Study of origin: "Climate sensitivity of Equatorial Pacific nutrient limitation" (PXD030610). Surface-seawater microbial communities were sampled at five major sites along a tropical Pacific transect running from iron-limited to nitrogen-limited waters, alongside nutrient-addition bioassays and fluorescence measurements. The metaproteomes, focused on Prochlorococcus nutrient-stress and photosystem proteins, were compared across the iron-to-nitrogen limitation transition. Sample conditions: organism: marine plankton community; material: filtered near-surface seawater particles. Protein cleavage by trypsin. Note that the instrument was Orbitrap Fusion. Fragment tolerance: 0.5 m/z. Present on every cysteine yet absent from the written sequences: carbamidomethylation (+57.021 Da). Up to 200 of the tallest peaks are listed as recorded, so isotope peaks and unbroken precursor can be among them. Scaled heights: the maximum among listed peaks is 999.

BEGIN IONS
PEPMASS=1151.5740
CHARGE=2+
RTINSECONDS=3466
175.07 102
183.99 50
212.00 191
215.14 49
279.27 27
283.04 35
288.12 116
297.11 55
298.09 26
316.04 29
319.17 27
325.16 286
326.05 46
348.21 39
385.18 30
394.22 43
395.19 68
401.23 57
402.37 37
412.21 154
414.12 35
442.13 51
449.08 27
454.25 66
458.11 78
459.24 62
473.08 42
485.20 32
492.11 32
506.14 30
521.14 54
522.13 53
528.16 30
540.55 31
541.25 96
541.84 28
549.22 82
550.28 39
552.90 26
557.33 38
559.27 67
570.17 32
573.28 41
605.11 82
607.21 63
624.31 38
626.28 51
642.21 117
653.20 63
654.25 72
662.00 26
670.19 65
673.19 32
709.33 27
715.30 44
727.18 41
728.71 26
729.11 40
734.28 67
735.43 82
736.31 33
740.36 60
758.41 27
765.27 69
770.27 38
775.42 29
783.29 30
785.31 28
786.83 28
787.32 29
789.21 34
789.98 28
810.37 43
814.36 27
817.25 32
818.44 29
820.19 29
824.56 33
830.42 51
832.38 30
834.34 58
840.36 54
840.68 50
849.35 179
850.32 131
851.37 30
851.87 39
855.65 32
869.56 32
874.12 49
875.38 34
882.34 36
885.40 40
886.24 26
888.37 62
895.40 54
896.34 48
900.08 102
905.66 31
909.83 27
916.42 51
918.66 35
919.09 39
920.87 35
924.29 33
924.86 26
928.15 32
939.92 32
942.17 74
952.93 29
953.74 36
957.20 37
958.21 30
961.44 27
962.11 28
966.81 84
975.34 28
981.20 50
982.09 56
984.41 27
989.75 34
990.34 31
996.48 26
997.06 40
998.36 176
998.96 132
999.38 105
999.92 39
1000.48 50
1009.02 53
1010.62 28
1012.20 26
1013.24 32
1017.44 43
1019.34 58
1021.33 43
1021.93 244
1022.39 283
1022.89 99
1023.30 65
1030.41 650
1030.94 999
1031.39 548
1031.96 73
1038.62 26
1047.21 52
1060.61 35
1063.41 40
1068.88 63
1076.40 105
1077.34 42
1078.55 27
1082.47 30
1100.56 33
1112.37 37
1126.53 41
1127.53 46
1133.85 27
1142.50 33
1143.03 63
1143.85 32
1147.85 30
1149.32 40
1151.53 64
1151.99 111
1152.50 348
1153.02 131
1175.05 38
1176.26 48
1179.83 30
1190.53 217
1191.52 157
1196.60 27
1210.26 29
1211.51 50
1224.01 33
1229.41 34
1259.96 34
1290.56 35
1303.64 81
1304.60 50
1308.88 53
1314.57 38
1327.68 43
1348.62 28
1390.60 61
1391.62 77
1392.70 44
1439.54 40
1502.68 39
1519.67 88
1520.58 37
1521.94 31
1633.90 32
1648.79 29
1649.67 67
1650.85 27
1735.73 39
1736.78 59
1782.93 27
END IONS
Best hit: EIPNISEESLNNLDEM[Oxidation]GIIR 99%
Calculated monoisotopic mass: 2301.1158 Da
Explained intensity: 24%
Bonds covered: 15 of 19
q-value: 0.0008
Fragment annotation: 175.07 -> y1, 215.14 -> a2, 288.12 -> y2, 401.23 -> y3, 454.25 -> b4, 549.22 -> b5-18, 605.11 -> y5, 626.28 -> a6, 654.25 -> b6, 734.28 -> y6, 765.27 -> b7-18, 783.29 -> b7, 849.35 -> y7, 895.40 -> b8-17, 999.38 -> b9, 1030.94 -> y18^2, 1076.40 -> y9, 1077.34 -> y9+i, 1190.53 -> y10, 1191.52 -> y10+i, 1303.64 -> y11, 1304.60 -> y11+i, 1390.60 -> y12, 1502.68 -> y13-17, 1519.67 -> y13, 1520.58 -> y13+i, 1648.79 -> y14, 1735.73 -> y15